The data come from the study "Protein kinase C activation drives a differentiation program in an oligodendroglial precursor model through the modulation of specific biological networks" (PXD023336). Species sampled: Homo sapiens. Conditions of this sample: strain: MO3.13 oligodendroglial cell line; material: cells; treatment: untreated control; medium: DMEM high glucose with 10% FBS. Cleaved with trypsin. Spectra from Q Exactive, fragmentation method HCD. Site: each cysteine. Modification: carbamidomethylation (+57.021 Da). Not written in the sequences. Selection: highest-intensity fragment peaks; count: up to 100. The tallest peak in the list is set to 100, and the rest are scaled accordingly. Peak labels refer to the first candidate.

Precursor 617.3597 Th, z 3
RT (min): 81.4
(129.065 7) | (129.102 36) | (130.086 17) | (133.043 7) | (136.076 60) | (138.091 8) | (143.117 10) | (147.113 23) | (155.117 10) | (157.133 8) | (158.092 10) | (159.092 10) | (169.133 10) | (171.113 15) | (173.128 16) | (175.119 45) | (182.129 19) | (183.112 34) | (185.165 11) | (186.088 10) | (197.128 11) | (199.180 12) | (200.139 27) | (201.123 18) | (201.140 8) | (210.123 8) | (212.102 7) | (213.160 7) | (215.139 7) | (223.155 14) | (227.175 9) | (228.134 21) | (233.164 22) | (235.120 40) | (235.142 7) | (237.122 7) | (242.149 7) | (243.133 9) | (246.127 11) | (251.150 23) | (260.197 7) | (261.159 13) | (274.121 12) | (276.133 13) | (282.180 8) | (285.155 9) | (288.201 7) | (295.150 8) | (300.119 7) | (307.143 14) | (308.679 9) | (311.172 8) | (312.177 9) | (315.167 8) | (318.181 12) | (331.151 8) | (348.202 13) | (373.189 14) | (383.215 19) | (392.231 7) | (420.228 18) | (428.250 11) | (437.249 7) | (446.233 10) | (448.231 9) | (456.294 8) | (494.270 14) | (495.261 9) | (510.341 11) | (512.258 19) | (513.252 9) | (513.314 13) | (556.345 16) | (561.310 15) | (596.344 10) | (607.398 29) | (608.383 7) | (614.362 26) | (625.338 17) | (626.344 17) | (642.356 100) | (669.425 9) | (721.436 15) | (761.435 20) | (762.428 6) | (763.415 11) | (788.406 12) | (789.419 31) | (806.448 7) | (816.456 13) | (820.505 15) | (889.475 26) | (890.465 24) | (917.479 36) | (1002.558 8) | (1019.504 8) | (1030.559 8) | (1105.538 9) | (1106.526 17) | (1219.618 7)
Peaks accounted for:
y1: 147.11
y2: 260.20
y4: 510.34
y5: 607.40
y6: 721.44
y7: 820.51
b4: 456.29
b5: 513.31
b6: 642.36
b7: 789.42
b8: 917.48
b9: 1030.56
y1-H2O: 129.10
y1-NH3: 130.09
y10-NH3²⁺: 596.34
a6: 614.36
a7: 761.44
internal VNP: 311.17
internal PHL: 348.20
internal VNPH: 448.23
Peptide: RVLSGEFQIVNPHLLK
How sure: very strong, 99%
Other contenders: nothing close
Molecular formula: C85H140N24O22
Precursor error: -0.1 ppm
Explained intensity: 29%
Protein: Ribonucleoside-diphosphate reductase large subunit (RRM1, P23921)
Protein's organism: Homo sapiens
Residues whose order the peaks leave open: R1-S4, H13-L14